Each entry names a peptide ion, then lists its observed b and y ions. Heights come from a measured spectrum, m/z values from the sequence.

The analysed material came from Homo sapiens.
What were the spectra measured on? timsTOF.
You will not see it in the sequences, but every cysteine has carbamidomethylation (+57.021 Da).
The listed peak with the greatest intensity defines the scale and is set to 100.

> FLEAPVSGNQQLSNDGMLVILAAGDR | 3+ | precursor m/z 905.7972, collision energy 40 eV
261.160 46 b2
347.167 23 y3
390.202 38 b3
418.204 38 y4
461.239 54 b4
464.285 25 y9(2+)
489.242 52 y5
558.292 35 b5
602.326 74 y6
657.361 52 b6
715.410 100 y7
716.367 39 y14(2+)
744.393 34 b7
801.414 30 b8
814.478 56 y8
836.938 20 y16(2+)
915.457 14 b9
927.562 54 y9
986.499 8 y19(2+)
1043.516 23 b10
1058.603 22 y10
1115.624 26 y11
1128.076 62 y22(2+)
1163.595 47 y23(2+)
1171.574 25 b11
1230.651 11 y12
1284.658 24 y25(2+)
1284.658 26 b12
1344.694 23 y13
1371.690 11 b13
1431.726 20 y14
1657.782 14 b16

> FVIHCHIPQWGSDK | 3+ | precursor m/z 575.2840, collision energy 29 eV
247.144 12 b2
262.140 36 y2
349.172 44 y3
397.692 51 b6(2+)
406.193 41 y4
409.196 74 y7(2+)
454.234 26 b7(2+)
465.738 62 y8(2+)
497.287 34 b4
534.267 22 y9(2+)
592.273 38 y5
614.282 42 y10(2+)
657.318 11 b5
682.812 33 y11(2+)
720.331 15 y6
739.354 16 y12(2+)
788.888 38 y13(2+)
789.370 34 b13(2+)
794.377 34 b6
817.384 100 y7
907.461 14 b7
1132.572 16 b9

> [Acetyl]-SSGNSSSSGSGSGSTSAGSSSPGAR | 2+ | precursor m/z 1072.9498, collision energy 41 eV
303.178 50 y3
388.146 88 b4
400.230 96 y4
475.178 81 b5
487.262 52 y5
562.210 30 b6
574.294 60 y6
661.326 82 y7
718.348 94 y8
736.274 46 b8
789.385 68 y9
876.417 72 y10
880.328 85 b10
977.465 100 y11
1024.381 87 b12
1121.518 57 y13
1168.435 52 b14
1208.550 56 y14
1265.572 52 y15
1427.552 56 b17
1496.657 38 y18
1571.605 59 b19
1583.689 76 y19
1670.721 81 y20

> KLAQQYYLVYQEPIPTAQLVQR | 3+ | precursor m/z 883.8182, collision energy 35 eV
303.178 14 y2
313.223 9 b3
402.246 14 y3
441.282 4 b4
448.237 8 b7(2+)
456.767 48 y8(2+)
504.779 9 b8(2+)
515.330 12 y4
554.313 28 b9(2+)
561.835 44 y10(2+)
569.341 13 b5
626.356 17 y11(2+)
635.845 29 b10(2+)
643.389 8 y5
690.386 24 y12(2+)
699.874 13 b11(2+)
714.426 17 y6
732.404 15 b6
764.396 23 b12(2+)
771.917 15 y13(2+)
812.922 9 b13(2+)
815.473 12 y7
869.464 18 b14(2+)
877.994 13 y15(2+)
895.467 14 b7
912.526 100 y8
917.991 8 b15(2+)
959.525 8 y16(2+)
1008.551 7 b8
1025.610 8 y9
1041.057 10 y17(2+)
1068.062 10 b18(2+)
1107.620 19 b9
1122.663 51 y10
1124.604 9 b19(2+)
1174.138 11 b20(2+)
1238.168 10 b21(2+)
1251.706 8 y11
1270.683 7 b10
1379.764 15 y12
1398.742 8 b11
1527.784 17 b12

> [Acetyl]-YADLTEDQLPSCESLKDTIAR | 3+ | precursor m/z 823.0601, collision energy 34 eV
277.118 39 b2
392.145 55 b3
505.229 25 b4
516.788 100 y9(2+)
606.277 44 b5
640.319 62 y11(2+)
688.846 60 y12(2+)
735.320 39 b6
745.388 46 y13(2+)
809.417 68 y14(2+)
850.346 19 b7
866.930 91 y15(2+)
931.452 32 y16(2+)
978.405 43 b8
981.975 90 y17(2+)
1091.489 34 b9
1096.031 63 y19(2+)
1131.550 17 y20(2+)
1376.684 26 y12

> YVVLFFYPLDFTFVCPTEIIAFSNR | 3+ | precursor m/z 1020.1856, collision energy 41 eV
289.162 87 y2
362.207 75 b3
376.194 45 y3
475.292 92 b4
523.262 54 y4
574.309 52 y10(2+)
594.299 72 y5
622.360 61 b5
654.324 100 y11(2+)
707.383 78 y6
769.428 34 b6
820.468 46 y7
932.492 40 b7
949.510 53 y8
1064.033 47 y18(2+)
1142.629 54 b9
1145.564 76 y19(2+)
1147.611 71 y10
1219.099 61 y20(2+)
1257.655 34 b10
1307.641 50 y11
1406.710 59 y12
1654.826 20 y14

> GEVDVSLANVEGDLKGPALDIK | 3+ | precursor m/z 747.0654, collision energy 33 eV
286.140 25 b3
401.167 44 b4
500.235 21 b5
587.267 14 b6
628.348 13 y12(2+)
700.351 85 b7
734.904 58 y14(2+)
770.422 24 y15(2+)
870.481 57 y17(2+)
885.431 38 b9
920.015 100 y18(2+)
977.528 42 y19(2+)
1027.062 50 y20(2+)
1091.584 29 y21(2+)
1170.564 23 b12
1255.689 15 y12

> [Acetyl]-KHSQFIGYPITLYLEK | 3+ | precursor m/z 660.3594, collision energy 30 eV
389.239 33 y3
488.789 93 y8(2+)
502.253 75 b8(2+)
523.262 78 b4
550.780 80 b9(2+)
552.303 53 y4
570.321 79 y9(2+)
655.374 100 y11(2+)
657.846 88 b11(2+)
665.387 55 y5
670.331 34 b5
728.908 42 y12(2+)
766.435 52 y6
836.453 25 y14(2+)
840.436 24 b7
879.519 55 y7
976.571 30 y8
1003.500 45 b8
1139.635 77 y9
1196.656 75 y10

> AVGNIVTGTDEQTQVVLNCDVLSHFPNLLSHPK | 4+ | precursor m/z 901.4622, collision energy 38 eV
244.166 35 y2
342.177 32 b4
453.264 33 y8(2+)
455.261 31 b5
468.257 26 y4
554.330 100 b6
581.341 33 y5
595.327 43 y10(2+)
638.844 53 y11(2+)
655.377 32 b7
694.425 15 y6
695.385 56 y12(2+)
712.399 43 b8
744.920 48 y13(2+)
802.433 69 y14(2+)
813.446 36 b9
882.448 35 y15(2+)
905.520 11 y8
928.473 19 b10
939.470 34 y16(2+)
996.012 32 y17(2+)
1045.546 95 y18(2+)
1052.589 15 y9
1057.516 18 b11
1095.080 51 y19(2+)
1159.110 46 y20(2+)
1185.575 36 b12
1189.648 42 y10
1209.634 17 y21(2+)
1286.622 15 b13
1389.764 41 y12
1395.698 16 y24(2+)
1414.681 22 b14
1488.832 18 y13
1513.749 28 b15
1612.818 40 b16

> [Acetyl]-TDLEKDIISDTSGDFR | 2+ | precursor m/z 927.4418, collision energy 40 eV
322.187 80 y2
372.177 58 b3
494.236 61 y4
501.219 17 b4
581.268 23 y5
629.314 40 b5
682.315 28 y6
744.341 50 b6
797.342 84 y7
857.425 29 b7
884.374 64 y8
997.458 83 y9
1057.541 16 b9
1110.543 100 y10
1172.568 24 b10
1225.570 70 y11
1353.664 44 y12
1360.648 18 b12
1482.707 37 y13
1532.696 25 b14

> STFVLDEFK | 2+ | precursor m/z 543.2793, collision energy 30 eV
294.181 30 y2
336.155 35 b3
423.224 31 y3
435.224 38 b4
538.251 30 y4
548.308 25 b5
651.335 78 y5
750.403 100 y6
897.472 44 y7
998.519 30 y8

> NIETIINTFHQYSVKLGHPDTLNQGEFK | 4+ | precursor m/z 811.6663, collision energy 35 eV
228.134 75 b2
294.181 47 y2
357.177 89 b3
458.225 82 b4
571.309 42 b5
574.783 35 y10(2+)
608.304 33 y5
722.347 96 y6
728.365 29 y13(2+)
792.412 100 y14(2+)
830.920 62 b14(2+)
885.463 77 y16(2+)
899.483 35 b8
936.479 96 y8
1031.024 77 y18(2+)
1048.550 51 b18(2+)
1051.505 47 y9
1099.553 36 y19(2+)
1148.558 26 y10
1173.087 32 y20(2+)
1280.633 54 y22(2+)
1337.175 28 y23(2+)
1660.833 38 b14

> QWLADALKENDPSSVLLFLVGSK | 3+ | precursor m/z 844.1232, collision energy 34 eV
291.166 37 y3
390.235 43 y4
428.229 52 b3
499.266 98 b4
503.319 63 y5
585.301 81 b10(2+)
623.874 89 y12(2+)
642.815 86 b11(2+)
650.387 72 y6
763.471 37 y7
798.414 35 b7
802.930 82 y15(2+)
827.907 62 b15(2+)
876.555 81 y8
884.449 46 b16(2+)
959.038 100 y18(2+)
975.624 58 y9
1016.552 44 y19(2+)
1052.070 41 y20(2+)
1062.656 57 y10
1108.612 100 y21(2+)
1149.688 31 y11
1201.652 38 y22(2+)
1246.741 50 y12
1284.622 93 b11
1555.739 45 b14

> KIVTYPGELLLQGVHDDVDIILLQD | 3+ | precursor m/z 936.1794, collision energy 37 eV
262.103 71 y2
375.187 66 y3
488.271 45 y4
601.356 71 y5
605.366 44 b5
614.371 49 b11(2+)
714.440 100 y6
882.488 87 b16(2+)
989.536 57 b18(2+)
1047.049 46 b19(2+)
1103.591 96 b20(2+)
1160.133 71 b21(2+)
1216.675 39 b22(2+)
1273.217 46 b23(2+)